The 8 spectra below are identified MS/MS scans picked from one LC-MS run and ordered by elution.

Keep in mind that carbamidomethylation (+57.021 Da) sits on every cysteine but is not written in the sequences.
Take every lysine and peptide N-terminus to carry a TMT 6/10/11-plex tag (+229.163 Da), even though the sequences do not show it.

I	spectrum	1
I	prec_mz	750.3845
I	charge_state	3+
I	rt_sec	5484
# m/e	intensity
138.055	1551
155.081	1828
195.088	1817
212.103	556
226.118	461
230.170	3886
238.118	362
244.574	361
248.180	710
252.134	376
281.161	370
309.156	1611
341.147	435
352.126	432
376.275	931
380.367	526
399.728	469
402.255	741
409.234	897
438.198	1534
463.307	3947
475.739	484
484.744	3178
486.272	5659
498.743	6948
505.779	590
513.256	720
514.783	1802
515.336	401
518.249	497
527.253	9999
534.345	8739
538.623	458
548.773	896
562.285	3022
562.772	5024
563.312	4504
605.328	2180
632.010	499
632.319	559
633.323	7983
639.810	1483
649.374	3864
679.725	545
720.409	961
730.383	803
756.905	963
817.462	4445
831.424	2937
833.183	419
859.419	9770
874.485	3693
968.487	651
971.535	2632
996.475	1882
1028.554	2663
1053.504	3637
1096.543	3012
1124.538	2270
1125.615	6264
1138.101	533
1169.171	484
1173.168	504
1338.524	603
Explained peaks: internal PG = 155.08, internal HG = 195.09, internal GPG = 212.10, internal GAP = 226.12, intact tag = 230.17, internal PGP = 252.13, internal PGPG = 309.16, internal GPAD = 341.15, y1 = 376.28, b2 = 402.26, y6^2+ = 409.23, internal PGPAD = 438.20, y2 = 463.31, y8^2+ = 486.27, b7^2+ = 498.74, y9-18^2+ = 505.78, y9^2+ = 514.78, b8-18^2+ = 518.25, b8^2+ = 527.25, y3 = 534.35, b3 = 562.29, b9^2+ = 562.77, y10^2+ = 563.31, a4 = 605.33, b4 = 633.32, b11^2+ = 639.81, y4 = 649.37, y5 = 720.41, b5 = 730.38, y6 = 817.46, a6 = 831.42, b6 = 859.42, y7 = 874.49, a7 = 968.49, y8 = 971.54, b7 = 996.48, y9 = 1028.55, b8 = 1053.50, a9 = 1096.54, b9 = 1124.54, y10 = 1125.62
Top candidate: ATCAPQ[+0.9840]HGAPGPGPADASK [98%]
Formula: C90[13C]8H155N25[15N]2O31S
Calculated mass: 2248.1312 Da
Organism: Homo sapiens
Neutral mass: 2248.132 Da

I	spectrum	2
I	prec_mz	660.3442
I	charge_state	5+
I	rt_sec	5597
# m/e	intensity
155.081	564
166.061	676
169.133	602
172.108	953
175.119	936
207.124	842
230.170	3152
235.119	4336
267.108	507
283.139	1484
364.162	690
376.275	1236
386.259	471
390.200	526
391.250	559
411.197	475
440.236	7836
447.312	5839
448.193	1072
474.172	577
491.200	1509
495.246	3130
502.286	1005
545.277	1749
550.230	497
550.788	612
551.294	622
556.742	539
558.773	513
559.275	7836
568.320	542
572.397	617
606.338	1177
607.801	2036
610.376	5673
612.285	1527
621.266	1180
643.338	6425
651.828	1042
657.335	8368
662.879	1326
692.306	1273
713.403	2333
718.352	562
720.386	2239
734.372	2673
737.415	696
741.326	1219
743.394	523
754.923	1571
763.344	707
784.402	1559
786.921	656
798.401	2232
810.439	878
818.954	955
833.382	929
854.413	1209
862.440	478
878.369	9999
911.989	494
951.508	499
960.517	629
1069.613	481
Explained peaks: internal PG = 155.08, y1 = 175.12, intact tag = 230.17, internal PGQ = 283.14, internal PGQQ = 411.20, y4 = 440.24, b7^2+ = 495.25, b3 = 502.29, b8^2+ = 559.28, internal TLK = 572.40, y9^2+ = 606.34, b9^2+ = 607.80, y6 = 612.29, b10^2+ = 657.34, y10^2+ = 662.88, y11^2+ = 713.40, b5 = 718.35, b12^2+ = 734.37, y7 = 741.33, y12-64^2+ = 754.92, y12^2+ = 786.92, b13^2+ = 798.40, b6 = 833.38, y8 = 854.41
Top candidate: SGQSEDRQPVPGQQM[+15.9949]TLKIEGDHGAR at M+2 [98%]
Formula: C131[13C]8H229N41[15N]2O47S
Calculated mass: 3294.6781 Da
Organism: Homo sapiens
Neutral mass: 3296.685 Da (M+2 peak)

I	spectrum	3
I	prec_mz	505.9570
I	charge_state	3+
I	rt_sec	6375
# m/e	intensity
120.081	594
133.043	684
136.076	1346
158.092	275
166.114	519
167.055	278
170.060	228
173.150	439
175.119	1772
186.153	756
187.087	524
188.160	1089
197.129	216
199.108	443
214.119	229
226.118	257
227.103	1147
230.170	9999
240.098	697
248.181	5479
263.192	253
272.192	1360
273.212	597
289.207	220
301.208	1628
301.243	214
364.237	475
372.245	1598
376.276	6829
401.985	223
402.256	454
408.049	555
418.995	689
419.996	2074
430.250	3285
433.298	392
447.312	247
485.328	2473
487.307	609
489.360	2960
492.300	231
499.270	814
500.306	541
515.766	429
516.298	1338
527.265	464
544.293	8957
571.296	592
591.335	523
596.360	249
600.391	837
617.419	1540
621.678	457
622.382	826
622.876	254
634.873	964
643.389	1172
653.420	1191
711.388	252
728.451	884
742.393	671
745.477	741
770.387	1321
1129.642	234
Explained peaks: intact tag = 230.17, a1 = 273.21, b1 = 301.21, y1 = 376.28, a2 = 402.26, b2 = 430.25, y2 = 489.36, a3 = 516.30, b3-17 = 527.27, b3 = 544.29, y3-17 = 600.39, y3 = 617.42, y4-17 = 728.45, a5 = 742.39, y4 = 745.48, b5 = 770.39
Top candidate: AENPEQQLK at M+1 [99%]
Formula: C60[13C]8H113N15[15N]2O21
Calculated mass: 1513.8506 Da
Organism: Homo sapiens
Neutral mass: 1514.849 Da (M+1 peak)

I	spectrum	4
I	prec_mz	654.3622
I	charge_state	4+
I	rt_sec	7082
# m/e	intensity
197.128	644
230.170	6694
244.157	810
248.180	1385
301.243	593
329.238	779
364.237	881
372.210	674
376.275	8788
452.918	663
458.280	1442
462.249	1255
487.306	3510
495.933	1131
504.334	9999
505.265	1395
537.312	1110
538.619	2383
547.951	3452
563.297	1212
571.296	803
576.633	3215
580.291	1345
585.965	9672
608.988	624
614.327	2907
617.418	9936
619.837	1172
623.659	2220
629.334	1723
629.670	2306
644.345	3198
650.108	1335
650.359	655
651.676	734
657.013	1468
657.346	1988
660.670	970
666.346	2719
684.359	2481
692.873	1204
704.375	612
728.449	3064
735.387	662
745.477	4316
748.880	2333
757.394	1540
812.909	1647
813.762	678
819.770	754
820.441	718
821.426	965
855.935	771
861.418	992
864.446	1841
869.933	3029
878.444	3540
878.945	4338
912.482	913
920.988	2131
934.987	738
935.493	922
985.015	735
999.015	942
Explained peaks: intact tag = 230.17, y2-17^2+ = 244.16, a1 = 301.24, b1 = 329.24, y1 = 376.28, b2 = 458.28, b10^3+ = 462.25, y2-17 = 487.31, y2 = 504.33, b11^3+ = 505.27, b12^3+ = 547.95, b8-17^2+ = 563.30, b13^3+ = 585.97, y3 = 617.42, b9-17^2+ = 619.84, b14^3+ = 623.66, b4 = 644.35, b15^3+ = 666.35, b10-17^2+ = 684.36, b10^2+ = 692.87, y4-17 = 728.45, y4 = 745.48, b11-17^2+ = 748.88, b11^2+ = 757.39, b12-17^2+ = 812.91, b12^2+ = 821.43, b13-17^2+ = 869.93, b13^2+ = 878.44, b13^2+ isotope = 878.95, b14^2+ = 934.99, b14^2+ isotope = 935.49, b15^2+ = 999.02
Top candidate: VEADRGRELEEQNLQLQK at M+1 [99%]
Formula: C105[13C]8H191N31[15N]2O37
Calculated mass: 2612.4288 Da
Organism: Homo sapiens
Neutral mass: 2613.420 Da (M+1 peak)

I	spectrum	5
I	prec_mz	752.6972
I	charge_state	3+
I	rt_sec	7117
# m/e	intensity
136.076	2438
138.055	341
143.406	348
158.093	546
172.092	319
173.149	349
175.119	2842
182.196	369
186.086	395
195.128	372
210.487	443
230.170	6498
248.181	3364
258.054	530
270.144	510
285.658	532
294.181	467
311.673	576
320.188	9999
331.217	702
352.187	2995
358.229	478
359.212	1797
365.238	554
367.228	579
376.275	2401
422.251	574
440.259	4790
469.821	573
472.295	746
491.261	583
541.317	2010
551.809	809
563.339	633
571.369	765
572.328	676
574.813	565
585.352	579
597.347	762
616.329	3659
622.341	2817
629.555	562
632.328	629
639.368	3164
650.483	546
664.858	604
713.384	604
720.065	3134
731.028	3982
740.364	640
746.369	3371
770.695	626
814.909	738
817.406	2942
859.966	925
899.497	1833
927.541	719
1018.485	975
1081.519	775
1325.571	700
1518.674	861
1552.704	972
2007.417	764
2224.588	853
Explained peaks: Imm-Y = 136.08, y1-17 = 158.09, y1 = 175.12, intact tag = 230.17, y5-64^2+ = 320.19, a1 = 331.22, y5^2+ = 352.19, b1 = 359.21, b2 = 472.30, b3 = 632.33, y5-64 = 639.37, precursor-64^3+ = 731.03, b4 = 746.37, b5 = 817.41, b7 = 1081.52, b11 = 1552.70
Top candidate: EICNAYTELNDPM[+15.9949]RQR at M+1 [90%] or EICNAYTELNDP[+15.9949]MRQR at M+1 [5%]
Positional isomers that this scan does not fully resolve.
Formula: C90[13C]4H152N27[15N]O32S2
Calculated mass: 2254.0673 Da
Organism: Homo sapiens
Neutral mass: 2255.070 Da (M+1 peak)

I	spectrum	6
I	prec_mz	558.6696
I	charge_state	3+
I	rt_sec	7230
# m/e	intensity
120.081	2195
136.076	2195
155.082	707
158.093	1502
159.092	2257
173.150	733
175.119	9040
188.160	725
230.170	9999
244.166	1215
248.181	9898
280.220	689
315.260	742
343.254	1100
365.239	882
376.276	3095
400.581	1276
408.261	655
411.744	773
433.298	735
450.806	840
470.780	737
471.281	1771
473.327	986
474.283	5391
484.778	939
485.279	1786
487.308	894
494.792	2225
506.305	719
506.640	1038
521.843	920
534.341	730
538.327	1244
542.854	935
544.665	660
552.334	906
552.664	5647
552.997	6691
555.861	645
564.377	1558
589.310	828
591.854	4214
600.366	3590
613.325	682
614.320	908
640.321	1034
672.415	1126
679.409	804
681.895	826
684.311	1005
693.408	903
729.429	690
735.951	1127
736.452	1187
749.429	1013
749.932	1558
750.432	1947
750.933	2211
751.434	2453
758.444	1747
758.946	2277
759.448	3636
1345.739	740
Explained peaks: y1-17 = 158.09, Imm-W = 159.09, y1 = 175.12, intact tag = 230.17, b3^2+ = 408.26, y3 = 474.28, b5-17^2+ = 534.34, b5^2+ = 542.85, precursor-18^3+ = 552.33, precursor-17^3+ = 552.66, precursor-17^3+ isotope = 553.00, y4 = 589.31, b6-17^2+ = 591.85, b6^2+ = 600.37, b7^2+ = 693.41
Top candidate: KNNLRDWLR at M+1 [90%]
Formula: C69[13C]8H127N21[15N]2O18
Calculated mass: 1671.9939 Da
Neutral mass: 1672.987 Da (M+1 peak)

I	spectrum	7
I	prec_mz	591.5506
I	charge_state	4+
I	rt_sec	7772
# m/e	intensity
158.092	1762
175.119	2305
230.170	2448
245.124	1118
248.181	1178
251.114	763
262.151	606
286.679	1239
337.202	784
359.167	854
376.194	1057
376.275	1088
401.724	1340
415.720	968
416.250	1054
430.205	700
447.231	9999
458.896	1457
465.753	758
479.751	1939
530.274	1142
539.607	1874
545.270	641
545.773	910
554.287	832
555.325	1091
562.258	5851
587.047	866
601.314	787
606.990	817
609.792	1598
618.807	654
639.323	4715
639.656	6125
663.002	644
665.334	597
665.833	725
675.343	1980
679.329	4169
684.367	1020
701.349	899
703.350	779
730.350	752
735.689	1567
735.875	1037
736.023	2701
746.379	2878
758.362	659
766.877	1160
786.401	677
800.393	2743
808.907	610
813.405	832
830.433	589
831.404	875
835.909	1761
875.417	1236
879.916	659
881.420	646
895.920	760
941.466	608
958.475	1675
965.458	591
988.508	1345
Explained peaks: y1-17 = 158.09, y1 = 175.12, intact tag = 230.17, y2-17 = 245.12, y2 = 262.15, b2^2+ = 286.68, y3-17 = 359.17, y3 = 376.19, b4^2+ = 415.72, b1 = 416.25, y4-17 = 430.21, y4 = 447.23, b8^3+ = 458.90, b5^2+ = 479.75, internal MERL = 530.27, b10^3+ = 539.61, b6^2+ = 545.27, b6^2+ isotope = 545.77, b2-17 = 555.33, y5 = 562.26, precursor-17^4+ = 587.05, b7^2+ = 609.79, b13^3+ = 639.32, b13^3+ isotope = 639.66, b14^3+ = 663.00, y6 = 675.34, b8-17^2+ = 679.33, b3-17 = 684.37, b9-17^2+ = 735.88, y7 = 746.38, y13-17^2+ = 758.36, y13^2+ = 766.88, b10-17^2+ = 800.39, b10^2+ = 808.91, b4-17 = 813.41, b4 = 830.43, y14^2+ = 831.40, b11-17^2+ = 835.91, y8 = 875.42, y15^2+ = 895.92, b5-17 = 941.47, b13^2+ = 958.48, y16-17^2+ = 965.46, y9 = 988.51
Top candidate: WREEQMERLEALDANSR at M+1 [99%]
Formula: C96[13C]4H161N30[15N]O33S
Calculated mass: 2361.1698 Da
Organism: Homo sapiens
Neutral mass: 2362.173 Da (M+1 peak)

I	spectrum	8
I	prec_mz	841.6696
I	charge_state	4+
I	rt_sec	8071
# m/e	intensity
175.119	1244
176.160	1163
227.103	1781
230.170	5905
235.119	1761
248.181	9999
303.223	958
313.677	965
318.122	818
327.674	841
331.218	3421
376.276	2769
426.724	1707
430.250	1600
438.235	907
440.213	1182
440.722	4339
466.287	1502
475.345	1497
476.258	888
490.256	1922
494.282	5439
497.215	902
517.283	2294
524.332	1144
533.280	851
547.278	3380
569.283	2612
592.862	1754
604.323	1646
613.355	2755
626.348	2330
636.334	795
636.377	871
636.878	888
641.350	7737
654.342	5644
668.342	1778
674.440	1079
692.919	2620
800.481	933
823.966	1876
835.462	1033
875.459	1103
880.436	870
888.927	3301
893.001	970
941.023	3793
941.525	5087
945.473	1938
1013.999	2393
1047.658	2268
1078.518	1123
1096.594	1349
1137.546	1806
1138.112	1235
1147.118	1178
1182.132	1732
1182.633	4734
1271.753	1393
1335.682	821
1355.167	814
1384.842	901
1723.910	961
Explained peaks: y1 = 175.12, intact tag = 230.17, y2-17 = 318.12, b4^2+ = 327.67, b2 = 430.25, internal PEVN = 440.21, b6^2+ = 440.72, b7^2+ = 490.26, b3 = 517.28, b8^2+ = 547.28, y5 = 604.32, a4 = 626.35, b4-18 = 636.33, b4 = 654.34, b10^2+ = 668.34, b6 = 880.44, y15^2+ = 888.93, y16^2+ = 945.47, y17^2+ = 1014.00, y18^2+ = 1078.52, b10 = 1335.68
Top candidate: AESHPEVNIEHLGQVVQCSREEGLVCR at M+2 [90%]
Formula: C137[13C]4H230N43[15N]O47S2
Calculated mass: 3360.6506 Da
Organism: Homo sapiens
Neutral mass: 3362.649 Da (M+2 peak)

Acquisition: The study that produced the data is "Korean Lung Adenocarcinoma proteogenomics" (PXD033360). This sample is of Homo sapiens origin. Proteogenomic study of lung adenocarcinoma in never-smokers lacking EGFR and ALK alterations, integrating genome, transcriptome and TMT-based proteome and phosphoproteome of tumors and adjacent normal tissue. Tumors were classified into proliferation, immune, angiogenesis and metabolism subgroups with distinct outcomes. Each run is one high-pH fraction of a TMT 10-plex set mixing several patients' samples. The sample: material: lung tissue; clinical group: never-smoker lung adenocarcinoma without EGFR or ALK alteration; extract: tryptic peptides, high-pH reversed-phase fraction, global proteome; fraction: 24. Digestion was done with trypsin. The peptide ions were fragmented by HCD; the mass spectrometer was Q Exactive.